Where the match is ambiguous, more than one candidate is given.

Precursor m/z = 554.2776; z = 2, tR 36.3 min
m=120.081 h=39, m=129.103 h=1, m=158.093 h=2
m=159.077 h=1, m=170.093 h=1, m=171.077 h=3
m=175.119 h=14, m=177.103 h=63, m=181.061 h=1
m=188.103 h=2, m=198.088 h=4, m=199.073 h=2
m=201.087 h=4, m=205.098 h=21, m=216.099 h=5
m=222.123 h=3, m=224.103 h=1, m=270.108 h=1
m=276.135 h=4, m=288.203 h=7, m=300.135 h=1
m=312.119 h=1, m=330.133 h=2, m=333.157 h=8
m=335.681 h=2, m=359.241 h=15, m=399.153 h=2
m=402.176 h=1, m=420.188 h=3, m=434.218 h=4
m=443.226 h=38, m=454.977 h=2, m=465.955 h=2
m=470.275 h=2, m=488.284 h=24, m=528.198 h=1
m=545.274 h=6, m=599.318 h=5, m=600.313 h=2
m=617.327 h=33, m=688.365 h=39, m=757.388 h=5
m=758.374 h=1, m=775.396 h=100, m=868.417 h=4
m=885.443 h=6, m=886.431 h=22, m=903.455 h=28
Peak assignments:
175.119: y1
288.203: y2
359.241: y3
488.284: y4
617.327: y5
688.365: y6
775.396: y7
903.455: y8
205.098: b2
333.157: b3
420.188: b4
158.093: y1-NH3
470.275: y4-H2O
599.318: y5-H2O
335.681: y6-H2O^2
757.388: y7-H2O
758.374: y7-NH3
885.443: y8-H2O
886.431: y8-NH3
443.226: y8-H2O^2
402.176: b4-H2O
177.103: a2
545.274: precursor-H2O^2
159.077: int. SA
188.103: int. QS-CO
198.088: int. QS-H2O
201.087: int. AE
216.099: int. QS
276.135: int. FQ
312.119: int. AEE-H2O
330.133: int. AEE
120.081: Imm-F
Sequences that fit:
1. GFQSAEEALR	very high, 99%
Modified residues: none
Calculated mass: 1106.5356 Da
Matched intensity: 94%
Bonds covered: 8 of 9
Source protein: Ketohexokinase (KHK, P50053)
Location: 200-209
Organism: Homo sapiens

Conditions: Sample origin: Homo sapiens. Fragmentation technique: HCD.